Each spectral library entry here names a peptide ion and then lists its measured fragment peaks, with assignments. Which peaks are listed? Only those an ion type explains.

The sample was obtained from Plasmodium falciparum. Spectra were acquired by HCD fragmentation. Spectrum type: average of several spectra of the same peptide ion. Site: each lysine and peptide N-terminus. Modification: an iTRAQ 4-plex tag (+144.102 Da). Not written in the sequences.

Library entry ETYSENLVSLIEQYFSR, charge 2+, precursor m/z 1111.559
-----
(136.076,400) imm. Y
(145.108,289) whole tag
(175.119,515) y1
(201.124,163) internal-SL
(228.134,134) internal-NL
(245.126,138) y2-NH3
(246.158,236) a1
(262.152,162) y2
(274.153,550) b1
(375.201,532) b2
(409.220,323) y3
(510.269,415) a3
(538.264,468) b3
(572.282,241) y4
(607.284,454) b4-H2O
(625.297,353) b4
(700.341,440) y5
(736.327,300) b5-H2O
(754.339,519) b5
(829.382,464) y6
(868.381,999) b6
(942.468,400) y7
(953.465,160) a7
(981.464,764) b7
(1055.556,303) y8
(1080.533,395) b8
(1102.547,208) parent-H2O²⁺
(1103.050,508) parent-NH3²⁺
(1142.592,917) y9
(1149.552,220) b9-H2O
(1241.656,617) y10
(1354.734,164) y11
(1468.785,210) y12
-----
Chance of being right: 0.99

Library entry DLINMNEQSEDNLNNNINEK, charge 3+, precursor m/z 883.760
-----
(199.072,96) internal-SE-H2O
(217.083,143) internal-SE
(229.093,261) internal-NN
(244.093,174) internal-NE
(260.137,271) b1
(291.215,692) y1
(342.178,84) internal-NLN
(373.220,580) b2
(402.249,203) y2-H2O
(420.258,304) y2
(456.219,65) internal-NLNN
(458.310,188) a3
(486.305,765) b3
(489.173,69) internal-NMNE
(516.288,92) y3-H2O
(534.301,999) y3
(647.386,354) y4
(731.389,501) b5
(761.428,322) y5
(845.433,365) b6
(858.451,101) y6-NH3
(875.472,371) y6
(972.488,244) y7-NH3
(974.476,427) b7
(989.513,571) y7
(1102.530,219) b8
-----
Chance of being right: 0.99

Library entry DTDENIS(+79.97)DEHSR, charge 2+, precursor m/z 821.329
-----
(110.072,162) imm. H
(145.109,133) whole tag
(175.120,168) y1
(216.099,40) internal-EN-CO
(226.083,56) internal-EN-H2O
(244.094,35) internal-EN
(260.137,170) b1
(262.152,37) y2
(361.186,41) b2
(399.211,107) y3
(476.213,327) b3
(510.244,46) y4-H2O
(528.254,229) y4
(605.258,98) b4
(643.279,35) y5
(712.304,108) y6-H3PO4
(719.300,143) b5
(772.343,999) parent-H3PO4²⁺
(825.386,90) y7-H3PO4
(832.383,34) b6
(939.431,119) y8-H3PO4
(1016.432,80) b8-H3PO4
(1068.474,177) y9-H3PO4
(1183.501,50) y10-H3PO4
(1284.549,98) y11-H3PO4
-----
Chance of being right: 0.99

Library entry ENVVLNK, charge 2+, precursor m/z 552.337
-----
(145.109,682) whole tag
(246.158,387) a1
(274.153,571) b1
(274.188,54) y1-NH3
(291.216,976) y1
(313.188,58) internal-NVV
(360.202,48) a2
(371.170,52) b2-NH3
(387.242,77) y2-H2O
(388.196,597) b2
(388.233,190) y2-NH3
(405.259,824) y2
(459.270,613) a3
(469.253,18) b3-H2O
(487.265,931) b3
(500.332,26) y3-H2O
(501.317,60) y3-NH3
(518.344,999) y3
(543.334,175) parent-H2O²⁺
(543.827,369) parent-NH3²⁺
(558.339,94) a4
(586.334,554) b4
(600.388,39) y4-NH3
(617.413,805) y4
(699.418,126) b5
(716.482,163) y5
(813.497,55) y6-NH3
(830.525,367) y6
-----
Chance of being right: 0.99